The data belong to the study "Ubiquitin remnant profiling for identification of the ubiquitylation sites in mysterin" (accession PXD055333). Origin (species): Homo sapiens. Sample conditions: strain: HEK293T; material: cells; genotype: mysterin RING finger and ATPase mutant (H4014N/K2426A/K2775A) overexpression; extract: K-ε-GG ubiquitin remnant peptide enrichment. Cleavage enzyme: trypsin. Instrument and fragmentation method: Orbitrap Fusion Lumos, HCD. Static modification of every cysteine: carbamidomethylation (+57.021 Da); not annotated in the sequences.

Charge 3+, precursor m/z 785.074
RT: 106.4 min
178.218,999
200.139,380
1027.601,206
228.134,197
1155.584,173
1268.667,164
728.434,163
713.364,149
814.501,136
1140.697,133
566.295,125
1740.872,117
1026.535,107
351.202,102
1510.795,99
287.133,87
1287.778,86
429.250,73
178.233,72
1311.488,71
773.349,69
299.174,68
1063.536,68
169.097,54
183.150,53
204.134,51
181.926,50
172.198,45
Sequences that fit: {"NLANTVTEEILEK[+114.0429]AFSQFGK": 0.99}
PTMs: a diglycine remnant of ubiquitin on K13
Theoretical neutral mass: 2352.1961 Da
Matched intensity: 46%
Backbone bonds with an ion: 11 of 19
Protein: Heterogeneous nuclear ribonucleoprotein Q (SYNCRIP, O60506)
Protein positions: 344-363
Order not fixed by the main ion series: N1-L2, N4-V6, T7-E8, E9-I10, K13-A14, S16-Q17, G19-K20
Marked peaks: y(2) at 204.13, y(3) at 351.20, y(5) at 566.30, y(6) at 713.36, y(8) at 1026.54, y(9) at 1155.58, y(10) at 1268.67, y(12) at 1510.80, y(14) at 1740.87, y(18)(2+) at 1063.54, b(2) at 228.13, b(3) at 299.17, a(2) at 200.14, int ANT at 287.13
Probably co-isolated: IPAFLNVVDIAGLVK (2+, m/z 784.97): b(4) at 429.25, y(8) at 814.50, y(11) at 1140.70, y(12) at 1287.78